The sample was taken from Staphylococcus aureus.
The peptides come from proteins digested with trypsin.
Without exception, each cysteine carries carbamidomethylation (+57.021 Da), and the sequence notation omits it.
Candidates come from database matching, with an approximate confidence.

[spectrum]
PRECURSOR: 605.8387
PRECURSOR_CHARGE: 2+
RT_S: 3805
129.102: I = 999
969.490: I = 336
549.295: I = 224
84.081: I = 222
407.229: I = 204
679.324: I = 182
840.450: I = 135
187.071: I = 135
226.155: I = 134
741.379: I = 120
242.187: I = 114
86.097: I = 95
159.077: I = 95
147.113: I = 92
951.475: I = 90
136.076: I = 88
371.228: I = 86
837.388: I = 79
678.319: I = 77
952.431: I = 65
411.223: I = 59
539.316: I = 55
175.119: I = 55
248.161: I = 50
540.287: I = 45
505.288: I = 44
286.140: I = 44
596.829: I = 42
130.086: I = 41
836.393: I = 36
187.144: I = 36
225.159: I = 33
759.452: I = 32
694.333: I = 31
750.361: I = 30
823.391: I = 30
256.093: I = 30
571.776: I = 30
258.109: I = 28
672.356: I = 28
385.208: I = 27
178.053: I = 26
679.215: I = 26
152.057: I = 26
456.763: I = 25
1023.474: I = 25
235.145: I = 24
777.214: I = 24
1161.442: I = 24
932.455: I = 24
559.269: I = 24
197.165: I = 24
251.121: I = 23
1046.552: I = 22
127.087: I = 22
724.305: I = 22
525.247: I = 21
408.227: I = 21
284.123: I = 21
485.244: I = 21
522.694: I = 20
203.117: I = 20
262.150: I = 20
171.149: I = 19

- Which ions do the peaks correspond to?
  147.113: y1 +K, 248.161: y2 +T, 411.223: y3 +Y, 539.316: y4 +K, 741.379: y6 +SD, 840.450: y7 +V, 969.490: y8 +E, 485.244: y8++, 549.295: y9++ +K, 242.187: b2 +LK, 371.228: b3 +E, 672.356: b6 +VSD, 129.102: y1-H2O, 130.086: y1-NH3, 951.475: y8-H2O, 540.287: y9-H2O++, 225.159: b2-NH3, 1046.552: b9-H2O, 596.829: parent-H2O++, 84.081: immonium K-NH3, 86.097: immonium L/I, 136.076: immonium Y

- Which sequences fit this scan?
  * LKEVSDKYTK, 99%

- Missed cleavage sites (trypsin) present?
  2 found, after K2 and K7.

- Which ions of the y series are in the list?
  y1, y2, y3, y4, y6, y7, y8 and y9.